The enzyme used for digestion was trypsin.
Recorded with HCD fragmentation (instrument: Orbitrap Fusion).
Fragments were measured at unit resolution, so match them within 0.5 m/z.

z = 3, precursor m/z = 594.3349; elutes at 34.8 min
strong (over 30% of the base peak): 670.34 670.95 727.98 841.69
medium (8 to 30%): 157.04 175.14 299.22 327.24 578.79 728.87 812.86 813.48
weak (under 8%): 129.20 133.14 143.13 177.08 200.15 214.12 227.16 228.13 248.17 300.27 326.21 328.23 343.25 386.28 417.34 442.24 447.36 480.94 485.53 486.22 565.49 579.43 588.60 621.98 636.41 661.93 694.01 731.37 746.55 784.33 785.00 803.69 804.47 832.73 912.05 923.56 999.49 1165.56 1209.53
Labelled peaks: a2+ (129.20), b2+ (157.04), y1+ (175.14), b3+ (214.12), a4+ (299.22), b4+ (327.24), y3+ (417.34), b5+ (442.24), y9++ (565.49), precursor-H2O+++ (588.60), y10++ (621.98), y11++ (670.34), y12++ (727.98), y13++ (784.33), y14++ (812.86), y15++ (841.69)
Proposed peptide: VGGIDPLIGREKELER (0.99)
PTMs: none
Calculated monoisotopic mass: 1779.9843 Da
Matched intensity: 63%
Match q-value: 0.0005
Observed mass: 1779.983 Da
Residues the ladder does not order: I8-E13, L14-E15